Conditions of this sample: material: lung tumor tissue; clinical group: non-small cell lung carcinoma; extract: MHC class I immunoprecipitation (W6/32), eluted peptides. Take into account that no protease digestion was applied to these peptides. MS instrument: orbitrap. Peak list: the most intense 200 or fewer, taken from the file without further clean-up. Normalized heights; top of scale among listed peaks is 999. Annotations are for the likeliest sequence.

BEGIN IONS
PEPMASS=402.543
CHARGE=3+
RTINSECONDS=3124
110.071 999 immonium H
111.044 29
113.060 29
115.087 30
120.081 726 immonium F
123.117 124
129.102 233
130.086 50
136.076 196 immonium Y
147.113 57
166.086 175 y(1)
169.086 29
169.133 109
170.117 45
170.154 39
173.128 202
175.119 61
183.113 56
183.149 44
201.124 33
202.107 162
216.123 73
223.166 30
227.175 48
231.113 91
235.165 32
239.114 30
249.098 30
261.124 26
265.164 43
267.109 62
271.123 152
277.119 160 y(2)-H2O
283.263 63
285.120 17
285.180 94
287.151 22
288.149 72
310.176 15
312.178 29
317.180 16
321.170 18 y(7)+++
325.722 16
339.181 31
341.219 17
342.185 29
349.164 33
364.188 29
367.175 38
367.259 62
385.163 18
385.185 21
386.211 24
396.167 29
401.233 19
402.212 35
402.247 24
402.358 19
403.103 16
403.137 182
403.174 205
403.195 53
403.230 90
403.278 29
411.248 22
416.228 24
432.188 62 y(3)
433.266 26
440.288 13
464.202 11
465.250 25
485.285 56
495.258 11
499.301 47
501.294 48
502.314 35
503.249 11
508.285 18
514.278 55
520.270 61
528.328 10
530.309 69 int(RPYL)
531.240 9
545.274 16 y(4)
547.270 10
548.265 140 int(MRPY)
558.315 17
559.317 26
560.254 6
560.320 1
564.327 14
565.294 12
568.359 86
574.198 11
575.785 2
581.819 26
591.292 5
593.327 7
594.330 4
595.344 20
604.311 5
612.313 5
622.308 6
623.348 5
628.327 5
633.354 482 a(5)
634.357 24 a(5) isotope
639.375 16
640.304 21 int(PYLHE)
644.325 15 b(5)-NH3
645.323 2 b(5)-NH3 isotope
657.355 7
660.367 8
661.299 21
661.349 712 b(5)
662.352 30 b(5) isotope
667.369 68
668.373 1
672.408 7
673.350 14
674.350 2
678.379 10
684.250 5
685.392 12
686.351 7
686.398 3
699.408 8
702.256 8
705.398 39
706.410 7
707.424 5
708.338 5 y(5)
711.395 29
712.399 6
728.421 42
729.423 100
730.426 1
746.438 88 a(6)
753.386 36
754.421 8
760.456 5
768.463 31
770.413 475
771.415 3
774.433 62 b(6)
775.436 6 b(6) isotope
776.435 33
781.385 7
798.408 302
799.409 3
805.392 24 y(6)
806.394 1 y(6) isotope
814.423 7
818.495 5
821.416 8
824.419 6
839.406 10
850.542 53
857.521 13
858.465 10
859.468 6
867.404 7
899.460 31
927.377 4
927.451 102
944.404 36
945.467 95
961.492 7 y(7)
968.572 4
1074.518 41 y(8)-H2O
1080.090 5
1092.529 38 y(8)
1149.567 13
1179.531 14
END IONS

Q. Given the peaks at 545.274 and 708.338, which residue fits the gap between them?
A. The two peaks differ by 163.064; this matches tyrosine (Y), residue mass 163.063.

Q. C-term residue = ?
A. It is phenylalanine (F).

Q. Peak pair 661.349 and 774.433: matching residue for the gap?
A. Measured gap 113.084 versus residue mass 113.084: a match to leucine or isoleucine (L/I).

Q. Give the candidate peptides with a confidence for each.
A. LMRPYLHEF
Conf.: 98%